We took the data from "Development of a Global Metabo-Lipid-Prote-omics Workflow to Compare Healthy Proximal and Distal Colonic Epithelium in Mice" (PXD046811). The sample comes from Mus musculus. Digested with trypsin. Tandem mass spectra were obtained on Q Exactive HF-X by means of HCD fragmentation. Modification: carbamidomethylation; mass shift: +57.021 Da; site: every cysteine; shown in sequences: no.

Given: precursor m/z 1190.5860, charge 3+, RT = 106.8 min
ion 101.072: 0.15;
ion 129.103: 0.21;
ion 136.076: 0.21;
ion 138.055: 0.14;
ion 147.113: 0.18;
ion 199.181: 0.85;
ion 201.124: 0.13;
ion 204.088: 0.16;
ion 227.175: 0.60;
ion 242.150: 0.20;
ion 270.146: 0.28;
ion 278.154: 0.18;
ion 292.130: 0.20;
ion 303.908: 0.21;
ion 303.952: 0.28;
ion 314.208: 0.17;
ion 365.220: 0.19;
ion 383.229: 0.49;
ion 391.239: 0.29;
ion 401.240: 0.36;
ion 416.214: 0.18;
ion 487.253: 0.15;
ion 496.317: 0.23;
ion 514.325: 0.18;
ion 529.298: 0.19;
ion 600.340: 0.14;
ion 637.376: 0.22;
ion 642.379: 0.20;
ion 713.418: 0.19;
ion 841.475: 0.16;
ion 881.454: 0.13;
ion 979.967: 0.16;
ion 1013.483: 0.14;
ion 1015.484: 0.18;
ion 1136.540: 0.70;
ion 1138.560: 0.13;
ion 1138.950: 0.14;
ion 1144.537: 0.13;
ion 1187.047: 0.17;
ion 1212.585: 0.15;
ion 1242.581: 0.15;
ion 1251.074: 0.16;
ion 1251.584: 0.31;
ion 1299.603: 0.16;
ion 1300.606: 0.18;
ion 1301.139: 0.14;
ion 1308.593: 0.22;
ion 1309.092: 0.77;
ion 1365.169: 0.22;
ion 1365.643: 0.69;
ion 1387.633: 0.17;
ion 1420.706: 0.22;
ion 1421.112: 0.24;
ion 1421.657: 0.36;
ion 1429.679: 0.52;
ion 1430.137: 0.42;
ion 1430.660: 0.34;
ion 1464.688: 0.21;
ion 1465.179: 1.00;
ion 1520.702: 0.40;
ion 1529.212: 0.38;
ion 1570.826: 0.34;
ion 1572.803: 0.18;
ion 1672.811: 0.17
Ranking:
1) LISSLQAQLDQSEQASQLDKSSAEMEDFVLMK - very strong
Matched intensity: 39%; Bond coverage: 17 of 31; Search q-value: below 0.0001; Precursor neutral mass: 3568.736 Da; Residues the ladder does not order: S12-S21, A23-M25, E26-D27, F28-V29
Fragment ions: imm. Q at 101.072; y1-H2O+ at 129.103; y1+ at 147.113; a2+ at 199.181; b2+ at 227.175; y2+ at 278.154; b3+ at 314.208; b4-H2O+ at 383.229; y3+ at 391.239; b4+ at 401.240; internal SSLQ at 416.214; b5-H2O+ at 496.317; b5+ at 514.325; y5+ at 637.376; b6+ at 642.379; b7+ at 713.418; b8+ at 841.475; y7+ at 881.454; y21++ at 1187.047; y10+ at 1212.585; y22-NH3++ at 1242.581; y22++ at 1251.074; y22++ 13C at 1251.584; y11+ at 1299.603; y11+ 13C at 1300.606; y23++ at 1308.593; y26++ at 1464.688